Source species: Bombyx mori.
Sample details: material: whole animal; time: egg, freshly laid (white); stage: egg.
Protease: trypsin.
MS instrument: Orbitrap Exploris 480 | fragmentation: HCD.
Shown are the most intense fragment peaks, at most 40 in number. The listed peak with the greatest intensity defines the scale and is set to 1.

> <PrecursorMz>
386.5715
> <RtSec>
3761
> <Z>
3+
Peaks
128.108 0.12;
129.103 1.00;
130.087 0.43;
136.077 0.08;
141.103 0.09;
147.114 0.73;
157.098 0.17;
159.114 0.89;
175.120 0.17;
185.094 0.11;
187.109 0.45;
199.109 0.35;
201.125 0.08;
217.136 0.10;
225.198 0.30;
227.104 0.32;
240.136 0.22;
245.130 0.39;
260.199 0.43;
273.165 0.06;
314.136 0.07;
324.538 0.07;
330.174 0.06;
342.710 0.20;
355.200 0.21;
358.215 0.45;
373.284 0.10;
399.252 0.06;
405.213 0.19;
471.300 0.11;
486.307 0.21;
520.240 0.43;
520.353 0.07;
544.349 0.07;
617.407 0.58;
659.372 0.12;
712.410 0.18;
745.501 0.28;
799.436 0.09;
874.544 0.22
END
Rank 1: VSPEKPFILK (confidence 0.99)
PTMs: none
Chemical formula: C56H92N12O14
Calculated mass: 1156.6856 Da
Precursor mass error: +6.1 ppm
Matched intensity: 77%
Cleavages seen: 8 of 9
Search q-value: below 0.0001
Measured neutral mass: 1156.693 Da
Peak labels: 147.11: y1 | 260.20: y2 | 373.28: y3 | 520.35: y4 | 617.41: y5 | 745.50: y6 | 874.54: y7 | 486.31: y8^2 | 324.54: y8^3 | 187.11: b2 | 129.10: y1-H2O | 130.09: y1-NH3 | 159.11: a2 | 157.10: internal SP-CO | 185.09: internal SP | 199.11: internal PE-CO | 217.14: internal PF-CO | 227.10: internal PE | 245.13: internal PF | 314.14: internal SPE | 355.20: internal PEK | 358.22: internal PFI | 471.30: internal PFIL | 712.41: internal PEKPFI